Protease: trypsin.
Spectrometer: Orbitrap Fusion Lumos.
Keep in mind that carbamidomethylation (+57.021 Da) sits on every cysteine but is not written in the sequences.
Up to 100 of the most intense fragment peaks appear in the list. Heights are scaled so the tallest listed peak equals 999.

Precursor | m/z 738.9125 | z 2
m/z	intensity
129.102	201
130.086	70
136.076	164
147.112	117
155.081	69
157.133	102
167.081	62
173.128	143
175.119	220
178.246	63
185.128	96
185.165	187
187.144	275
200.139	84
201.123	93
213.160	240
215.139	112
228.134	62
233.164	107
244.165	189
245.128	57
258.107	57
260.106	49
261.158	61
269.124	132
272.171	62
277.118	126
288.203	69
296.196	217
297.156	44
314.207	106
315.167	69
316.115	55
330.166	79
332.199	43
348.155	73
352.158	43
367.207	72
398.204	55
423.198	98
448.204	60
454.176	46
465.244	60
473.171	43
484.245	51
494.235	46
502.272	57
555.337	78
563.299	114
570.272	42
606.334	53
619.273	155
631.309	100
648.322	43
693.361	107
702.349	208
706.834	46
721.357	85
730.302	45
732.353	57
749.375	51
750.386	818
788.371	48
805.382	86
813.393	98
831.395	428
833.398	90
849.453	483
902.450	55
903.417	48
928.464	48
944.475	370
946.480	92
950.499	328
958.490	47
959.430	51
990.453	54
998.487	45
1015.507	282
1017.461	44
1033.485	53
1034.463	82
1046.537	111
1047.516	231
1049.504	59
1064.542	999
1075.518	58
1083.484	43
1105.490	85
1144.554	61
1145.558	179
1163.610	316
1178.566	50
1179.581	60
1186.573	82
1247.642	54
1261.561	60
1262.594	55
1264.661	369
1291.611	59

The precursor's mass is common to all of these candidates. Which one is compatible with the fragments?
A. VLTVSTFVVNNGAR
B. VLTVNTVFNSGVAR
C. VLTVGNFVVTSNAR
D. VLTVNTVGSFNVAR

D fits best. Count of matched b and y ions: 6 for A, 9 for B, 6 for C and 11 for D.

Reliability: secure
What each peak is: 1064.542 [y10], 750.386 [y7], 849.453 [y8], 1264.661 [y12], 950.499 [y9], 1163.610 [y11], 213.160 [b2], 1047.516 [y10-NH3], 175.119 [y1], 296.196 [b3-H2O], 185.165 [a2], 1046.537 [y10-H2O], 693.361 [y6], 314.207 [b3], 315.167 [int. TVN], 1247.642 [y12-NH3], 606.334 [y5], 297.156 [int. TVN-H2O]